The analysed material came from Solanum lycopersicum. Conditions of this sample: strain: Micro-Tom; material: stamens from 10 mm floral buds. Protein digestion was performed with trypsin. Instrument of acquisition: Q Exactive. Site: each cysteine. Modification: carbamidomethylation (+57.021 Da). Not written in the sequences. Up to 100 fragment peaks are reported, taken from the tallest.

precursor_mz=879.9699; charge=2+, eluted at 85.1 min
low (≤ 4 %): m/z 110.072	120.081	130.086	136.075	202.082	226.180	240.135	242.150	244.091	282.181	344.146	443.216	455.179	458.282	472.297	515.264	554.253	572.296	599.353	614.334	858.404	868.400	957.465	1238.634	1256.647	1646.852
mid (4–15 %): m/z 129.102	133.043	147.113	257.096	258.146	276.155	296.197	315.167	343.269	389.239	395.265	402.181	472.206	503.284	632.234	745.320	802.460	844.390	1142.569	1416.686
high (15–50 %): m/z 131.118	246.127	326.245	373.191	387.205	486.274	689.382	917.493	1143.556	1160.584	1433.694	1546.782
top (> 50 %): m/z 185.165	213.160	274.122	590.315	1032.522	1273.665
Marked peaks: y1 (147.113) | y2 (276.155) | y3 (389.239) | y4 (503.284) | y5 (590.315) | y6 (689.382) | y7 (802.460) | y8 (917.493) | y9 (1032.522) | y10 (1160.584) | y11 (1273.665) | y12 (1433.694) | y13 (1546.782) | b2 (213.160) | b3 (326.245) | b4 (486.274) | b5 (599.353) | b8 (957.465) | b11 (1256.647) | y1-H2O (129.102) | y1-NH3 (130.086) | y2-H2O (258.146) | y10-H2O (1142.569) | y10-NH3 (1143.556) | b11-H2O (1238.634) | a2 (185.165) | a4 (458.282) | int SN (202.082) | int LQ (242.150) | int QD (244.091) | int LC-CO (246.127) | int LC (274.122) | int SNI (315.167) | int DDI (344.146) | int VLC (373.191) | int LCL (387.205) | int CLQ (402.181) | int DDIV (443.216) | int LQDD (472.206) | int LCLQ (515.264) | imm C(cam) (133.043)
Best hit: IVLCLQDDIVSNIEK (0.99)
Chemical formula: C76H131N19O26S
Calculated monoisotopic mass: 1757.9233 Da
Mass error: +1.1 ppm
Share of listed intensity explained: 87%
Bond coverage: 13 of 14
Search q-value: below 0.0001
Source protein: Uncharacterized protein (A0A3Q7HTM2)
Location: 2585-2599
Measured neutral mass: 1757.925 Da
Order not fixed by the main ion series: I1-V2